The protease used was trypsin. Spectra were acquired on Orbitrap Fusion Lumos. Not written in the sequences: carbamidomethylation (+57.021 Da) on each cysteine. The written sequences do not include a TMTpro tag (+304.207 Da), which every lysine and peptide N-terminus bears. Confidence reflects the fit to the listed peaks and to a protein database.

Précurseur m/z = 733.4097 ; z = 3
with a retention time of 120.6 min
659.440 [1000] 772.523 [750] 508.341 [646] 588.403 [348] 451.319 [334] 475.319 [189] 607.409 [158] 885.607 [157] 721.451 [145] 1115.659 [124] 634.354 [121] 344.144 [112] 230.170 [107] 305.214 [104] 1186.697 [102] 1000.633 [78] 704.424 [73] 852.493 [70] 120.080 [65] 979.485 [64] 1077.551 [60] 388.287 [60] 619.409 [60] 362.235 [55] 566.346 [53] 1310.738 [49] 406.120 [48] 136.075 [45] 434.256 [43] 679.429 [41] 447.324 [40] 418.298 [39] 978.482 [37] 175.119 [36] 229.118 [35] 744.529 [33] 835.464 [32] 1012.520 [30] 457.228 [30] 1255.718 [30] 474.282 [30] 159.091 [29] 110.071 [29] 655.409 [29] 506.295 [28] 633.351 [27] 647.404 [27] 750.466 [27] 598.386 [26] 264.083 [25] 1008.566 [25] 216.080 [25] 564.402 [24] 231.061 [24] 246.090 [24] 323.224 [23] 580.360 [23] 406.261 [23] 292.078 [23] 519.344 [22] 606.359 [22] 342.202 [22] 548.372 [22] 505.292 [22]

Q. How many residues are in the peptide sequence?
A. 15 residues long.

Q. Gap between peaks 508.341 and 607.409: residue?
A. The residue matching the gap of 99.068 is valine (V), residue mass 99.068.

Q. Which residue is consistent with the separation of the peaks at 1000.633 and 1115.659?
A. Taking the difference yields 115.026, in agreement with aspartate (D), residue mass 115.027.

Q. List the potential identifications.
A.
- GIIAILDDACMNVGK (0.99)

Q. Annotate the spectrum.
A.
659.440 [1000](b4) 772.523 [750](b5) 508.341 [646](y2) 588.403 [348](b3) 451.319 [334](y1) 475.319 [189](b2) 607.409 [158](y3) 885.607 [157](b6) 721.451 [145](y4) 1115.659 [124](b8) 634.354 [121](?) 344.144 [112](internal-LDD) 230.170 [107](?) 305.214 [104](cleaved tag) 1186.697 [102](b9) 1000.633 [78](b7) 704.424 [73](y4-NH3) 852.493 [70](y5) 120.080 [65](?) 979.485 [64](?) 1077.551 [60](?) 388.287 [60](?) 619.409 [60](?) 362.235 [55](b1) 566.346 [53](?) 1310.738 [49](?) 406.120 [48](internal-CMN) 136.075 [45](?) 434.256 [43](?) 679.429 [41](?) 447.324 [40](a2) 418.298 [39](?) 978.482 [37](?) 175.119 [36](?) 229.118 [35](internal-LD) 744.529 [33](a5) 835.464 [32](y5-NH3) 1012.520 [30](y6) 457.228 [30](internal-ILDD) 1255.718 [30](?) 474.282 [30](?) 159.091 [29](?) 110.071 [29](?) 655.409 [29](?) 506.295 [28](?) 633.351 [27](?) 647.404 [27](?) 750.466 [27](?) 598.386 [26](?) 264.083 [25](internal-CM-CO) 1008.566 [25](?) 216.080 [25](?) 564.402 [24](?) 231.061 [24](internal-DD) 246.090 [24](internal-MN) 323.224 [23](?) 580.360 [23](?) 406.261 [23](?) 292.078 [23](internal-CM) 519.344 [22](?) 606.359 [22](?) 342.202 [22](internal-ILD) 548.372 [22](?) 505.292 [22](?)
Probable co-eluting peptide: WETAEGVLQEALDK (3+), giving y2 566.346, y3 679.429, y4 750.466, b6 978.482, b7 1077.551